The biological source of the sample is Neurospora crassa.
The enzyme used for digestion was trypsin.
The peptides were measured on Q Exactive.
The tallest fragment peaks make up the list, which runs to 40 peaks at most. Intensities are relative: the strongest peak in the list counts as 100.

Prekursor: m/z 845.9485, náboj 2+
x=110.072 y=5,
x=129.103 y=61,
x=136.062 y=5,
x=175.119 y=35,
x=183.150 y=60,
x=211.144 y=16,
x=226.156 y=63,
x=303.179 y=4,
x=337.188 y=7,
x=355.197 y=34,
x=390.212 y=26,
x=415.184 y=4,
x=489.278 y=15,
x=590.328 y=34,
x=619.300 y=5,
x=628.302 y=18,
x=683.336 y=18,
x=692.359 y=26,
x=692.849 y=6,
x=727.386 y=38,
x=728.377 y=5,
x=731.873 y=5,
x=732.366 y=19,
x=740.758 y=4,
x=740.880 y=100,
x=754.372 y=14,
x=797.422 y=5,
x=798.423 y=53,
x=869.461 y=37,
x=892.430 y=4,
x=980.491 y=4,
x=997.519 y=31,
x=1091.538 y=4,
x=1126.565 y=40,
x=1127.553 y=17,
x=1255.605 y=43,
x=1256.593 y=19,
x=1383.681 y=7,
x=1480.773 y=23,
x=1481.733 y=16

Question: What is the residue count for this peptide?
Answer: A total of 15 residues.

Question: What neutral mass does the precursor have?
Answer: The value is 1689.882 Da, the product of (m/z − 1.00728) and 2.

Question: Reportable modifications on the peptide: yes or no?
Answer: No, none.

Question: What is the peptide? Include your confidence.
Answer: PIPKEEQAAHTVSQR (very strong)

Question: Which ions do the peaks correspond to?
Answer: imm H 110.072 | y1 175.119 | a2 183.150 | b2 211.144 | internal PK 226.156 | y2 303.179 | internal PKE-H2O 337.188 | internal PKE 355.197 | y3 390.212 | y4 489.278 | y5 590.328 | y11-H2O(2+) 619.300 | y11(2+) 628.302 | internal PKEEQA 683.336 | y12(2+) 692.359 | y6 727.386 | y13-H2O(2+) 731.873 | y13-NH3(2+) 732.366 | y13(2+) 740.880 | y14(2+) 797.422 | y7 798.423 | y8 869.461 | y9-NH3 980.491 | y9 997.519 | y10 1126.565 | y11 1255.605

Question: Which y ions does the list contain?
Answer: y1, y2, y3, y4, y5, y6, y7, y8, y9, y10, y11, y12, y13 and y14.

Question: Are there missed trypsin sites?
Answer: 1 (after K4).

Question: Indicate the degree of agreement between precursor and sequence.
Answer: By calculation the m/z is 845.9472, which means an error of +1.5 ppm.